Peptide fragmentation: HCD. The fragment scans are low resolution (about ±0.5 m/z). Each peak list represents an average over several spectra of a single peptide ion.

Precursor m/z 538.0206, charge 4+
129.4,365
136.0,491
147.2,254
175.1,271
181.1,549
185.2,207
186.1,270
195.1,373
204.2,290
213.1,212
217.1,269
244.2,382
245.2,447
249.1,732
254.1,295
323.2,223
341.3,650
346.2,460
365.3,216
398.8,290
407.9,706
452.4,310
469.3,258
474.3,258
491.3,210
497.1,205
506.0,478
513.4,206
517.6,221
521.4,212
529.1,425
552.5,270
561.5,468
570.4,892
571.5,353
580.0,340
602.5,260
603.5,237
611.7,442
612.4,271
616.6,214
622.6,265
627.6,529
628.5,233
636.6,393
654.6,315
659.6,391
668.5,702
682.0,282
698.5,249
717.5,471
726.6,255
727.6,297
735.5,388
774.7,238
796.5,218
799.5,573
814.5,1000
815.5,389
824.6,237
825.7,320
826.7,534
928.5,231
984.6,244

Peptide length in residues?
19 amino acid residues.

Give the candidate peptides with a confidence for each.
M[Oxidation]PTQQGQLQHGLPFTQHGK
Est. probability: 99%

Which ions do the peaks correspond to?
814.5 → y7
570.4 → y5
407.9 → y7²⁺
668.5 → b12²⁺
341.3 → y3
506.0 → b9-H2O²⁺
717.5 → y6
561.5 → y10²⁺
346.2 → b3
245.2 → b2
611.7 → b11²⁺
815.5 → y7 iso1
571.5 → y5 iso1
204.2 → y2
682.0 → y12²⁺
552.5 → y10-H2O²⁺ or y5-H2O
186.1 → y2-H2O
217.1 → a2
469.3 → y4
474.3 → b4
147.2 → y1
984.6 → y9
774.7 → y14²⁺
796.5 → y7-H2O

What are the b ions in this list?
b2, b3, b4, b11 and b12.